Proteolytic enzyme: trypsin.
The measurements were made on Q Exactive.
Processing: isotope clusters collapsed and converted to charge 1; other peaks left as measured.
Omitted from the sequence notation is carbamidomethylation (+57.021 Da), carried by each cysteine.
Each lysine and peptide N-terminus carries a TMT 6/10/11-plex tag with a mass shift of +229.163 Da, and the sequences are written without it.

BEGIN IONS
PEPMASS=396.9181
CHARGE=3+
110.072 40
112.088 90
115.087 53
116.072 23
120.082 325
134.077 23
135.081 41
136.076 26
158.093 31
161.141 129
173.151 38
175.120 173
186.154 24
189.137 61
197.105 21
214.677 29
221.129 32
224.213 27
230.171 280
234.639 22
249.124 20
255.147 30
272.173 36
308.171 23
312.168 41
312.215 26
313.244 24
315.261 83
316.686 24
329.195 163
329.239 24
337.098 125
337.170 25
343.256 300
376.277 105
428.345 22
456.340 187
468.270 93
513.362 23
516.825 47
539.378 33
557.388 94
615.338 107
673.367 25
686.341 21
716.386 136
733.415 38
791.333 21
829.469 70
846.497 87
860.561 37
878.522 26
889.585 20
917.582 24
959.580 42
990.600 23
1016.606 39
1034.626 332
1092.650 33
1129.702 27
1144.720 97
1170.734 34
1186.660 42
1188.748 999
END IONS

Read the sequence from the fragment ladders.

The precursor sits at m/z 396.9181 with charge 3+, so the neutral mass is 1187.732 Da.

Reading the y ions from the C-terminus, with water plus a proton (19.018) as the start:
y1 175.120: +156.102 = R
y2 272.173: +97.053 = P
y3 329.195: +57.022 = G
y ion 733.415: +404.220 = residues left unassigned
y ion 846.497: +113.082 = L/I
What remains between the final y ion and the whole peptide (MH+)? 342.24 = L/I with the terminal +229.16

We read the b series from the N-terminus, starting from a proton (1.007):
b1 343.256: +342.249 = L/I with the terminal +229.16
b2 456.340: +113.084 = L/I
b3 557.388: +101.048 = T
b5 860.561: +303.173 = a gap consistent with F + R
b6 917.582: +57.021 = G
MH+ minus water minus the last b ion: 253.15 = a gap consistent with P + R

So far the sequence reads LLT[303.173]GPR, with masses in place of the unread parts. Read L as L or I.

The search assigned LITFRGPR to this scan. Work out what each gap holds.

Gap 303.173 -> FR (303.170)
Peptide mass: 1187.734 Da (calculated).

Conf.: 99%
Labelled peaks:
immonium R-NH3 112.09
immonium F 120.08
y1-NH3 158.09
y1 175.12
int. TF-CO 221.13
tag ion 230.17
y4-NH3^2 234.64
int. TF 249.12
y2-NH3 255.15
y2 272.17
y5-NH3^2 308.17
y3-NH3 312.17
a1 315.26
y5^2 316.69
y3 329.20
b1 343.26
a2 428.35
b2 456.34
y4-NH3 468.27
b3-H2O 539.38
b3 557.39
y5-NH3 615.34
y6-NH3 716.39
y6 733.42
y7-NH3 829.47
y7 846.50
b5 860.56
a6 889.59
b6 917.58
precursor 1188.75